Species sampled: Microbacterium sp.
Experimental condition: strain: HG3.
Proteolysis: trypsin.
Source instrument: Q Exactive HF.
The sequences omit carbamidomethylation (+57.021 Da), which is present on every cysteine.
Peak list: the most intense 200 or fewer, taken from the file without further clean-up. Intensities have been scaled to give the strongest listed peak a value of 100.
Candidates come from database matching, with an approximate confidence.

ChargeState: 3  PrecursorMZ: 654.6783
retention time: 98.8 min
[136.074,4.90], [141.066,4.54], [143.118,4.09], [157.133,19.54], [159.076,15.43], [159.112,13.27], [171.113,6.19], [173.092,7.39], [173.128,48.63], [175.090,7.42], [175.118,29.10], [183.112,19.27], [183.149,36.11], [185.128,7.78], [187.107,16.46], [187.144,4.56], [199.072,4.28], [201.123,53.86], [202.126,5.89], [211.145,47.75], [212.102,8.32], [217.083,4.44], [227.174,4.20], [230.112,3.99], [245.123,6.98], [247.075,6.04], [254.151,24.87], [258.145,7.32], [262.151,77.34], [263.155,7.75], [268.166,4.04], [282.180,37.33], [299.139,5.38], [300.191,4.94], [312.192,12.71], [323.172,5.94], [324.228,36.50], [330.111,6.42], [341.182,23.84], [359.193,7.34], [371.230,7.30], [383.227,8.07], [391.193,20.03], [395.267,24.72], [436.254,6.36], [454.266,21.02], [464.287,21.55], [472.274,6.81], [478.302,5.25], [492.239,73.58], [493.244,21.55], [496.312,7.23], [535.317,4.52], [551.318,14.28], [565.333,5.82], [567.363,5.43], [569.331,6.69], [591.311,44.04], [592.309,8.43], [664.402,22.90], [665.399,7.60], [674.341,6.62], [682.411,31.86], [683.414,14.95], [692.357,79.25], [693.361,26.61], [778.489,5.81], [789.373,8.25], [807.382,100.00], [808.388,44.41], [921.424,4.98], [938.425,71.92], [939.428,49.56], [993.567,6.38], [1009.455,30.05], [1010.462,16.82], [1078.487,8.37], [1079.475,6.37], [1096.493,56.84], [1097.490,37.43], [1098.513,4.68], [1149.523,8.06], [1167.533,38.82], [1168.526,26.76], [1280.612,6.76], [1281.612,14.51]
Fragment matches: 175.118: y1; 262.151: y2; 391.193: y3; 492.239: y4; 591.311: y5; 692.357: y6; 807.382: y7; 938.425: y8; 1009.455: y9; 1096.493: y10; 1167.533: y11; 1280.612: y12; 201.123: b2; 300.191: b3; 371.230: b4; 472.274: b5; 569.331: b6; 682.411: b7; 245.123: y2-NH3; 674.341: y6-H2O; 789.373: y7-H2O; 1078.487: y10-H2O; 1079.475: y10-NH3; 1149.523: y11-H2O; 183.112: b2-H2O; 282.180: b3-H2O; 454.266: b5-H2O; 551.318: b6-H2O; 664.402: b7-H2O; 173.128: a2; 141.066: internal AS-H2O; 143.118: internal VA-CO; 157.133: internal LA-CO; 159.076: internal AS; 159.112: internal SV-CO; 171.113: internal VA; 173.092: internal AT; 183.149: internal PL-CO; 185.128: internal LA; 187.107: internal SV; 199.072: internal DT-H2O; 211.145: internal PL; 212.102: internal ASA-H2O; 217.083: internal DT; 227.174: internal LL; 230.112: internal ASA; 247.075: internal MD; 258.145: internal SVA; 312.192: internal TPL; 324.228: internal PLL; 359.193: internal SVAT; 383.227: internal ATPL; 395.267: internal PLLA; 202.126: b2 iso1; 263.155: y2 iso1; 493.244: y4 iso1; 683.414: b7 iso1; 693.361: y6 iso1; 808.388: y7 iso1; 939.428: y8 iso1; 1010.462: y9 iso1; 1097.490: y10 iso1
Possible identities:
1. ISVATPLLASAMDTVTESR: confident
Modified residues: none; Elemental formula: C83H144N22O30S; Monoisotopic mass: 1961.0139 Da; Mass error: -0.4 ppm; Bonds covered: 17 of 18; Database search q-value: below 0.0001; Precursor neutral mass: 1961.013 Da